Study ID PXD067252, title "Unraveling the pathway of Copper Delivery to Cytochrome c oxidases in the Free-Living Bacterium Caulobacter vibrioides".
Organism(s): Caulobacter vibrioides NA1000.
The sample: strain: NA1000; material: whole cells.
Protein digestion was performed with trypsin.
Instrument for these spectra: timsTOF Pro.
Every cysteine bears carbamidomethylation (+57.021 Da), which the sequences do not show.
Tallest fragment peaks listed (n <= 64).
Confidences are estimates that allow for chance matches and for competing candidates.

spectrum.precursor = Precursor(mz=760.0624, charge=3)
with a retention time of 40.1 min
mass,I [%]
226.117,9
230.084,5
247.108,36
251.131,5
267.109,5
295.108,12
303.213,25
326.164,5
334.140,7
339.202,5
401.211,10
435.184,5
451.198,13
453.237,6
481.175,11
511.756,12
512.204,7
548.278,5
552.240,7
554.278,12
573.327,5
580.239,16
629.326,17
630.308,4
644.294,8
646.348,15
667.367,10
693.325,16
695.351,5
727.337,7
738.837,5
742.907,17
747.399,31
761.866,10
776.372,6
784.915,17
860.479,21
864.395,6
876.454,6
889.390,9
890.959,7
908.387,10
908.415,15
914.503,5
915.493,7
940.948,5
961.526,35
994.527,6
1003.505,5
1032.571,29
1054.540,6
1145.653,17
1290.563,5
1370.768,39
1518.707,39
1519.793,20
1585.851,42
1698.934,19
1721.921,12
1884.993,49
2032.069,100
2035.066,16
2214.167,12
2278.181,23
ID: VM[Oxidation]FGEITNPQLATITDLDKR
How sure: confident
PTMs: oxidation on M2; Molecular formula: C99H164N26O33S; Calculated mass: 2277.1675 Da; Precursor mass error: -0.9 ppm; Cleavages seen: 14 of 19; Protein: NADH-quinone oxidoreductase chain M (nuoM, A0A0H3C7Z6); Protein positions: 438-457; Protein's organism: Caulobacter vibrioides; Observed mass: 2277.165 Da; Residues whose order the peaks leave open: V1-M2, P9-Q10, D16-D18, K19-R20
Assignments:
226.117 int PQ
247.108 b2
295.108 int M[Oxidation]F
303.213 y2
334.140 int FGE
339.202 int PQL
401.211 y3-NH3
451.198 b4
481.175 int M[Oxidation]FGE
573.327 y10++
580.239 b5
629.326 y5-NH3
646.348 y5
693.325 b6
742.907 y13++
747.399 y6
776.372 b7-H2O
784.915 y14-NH3++
860.479 y7
908.415 b8
914.503 y16++
961.526 y8
1032.571 y9
1145.653 y10
1370.768 y12
1585.851 y14
1698.934 y15
1884.993 y17
2032.069 y18
2278.181 prec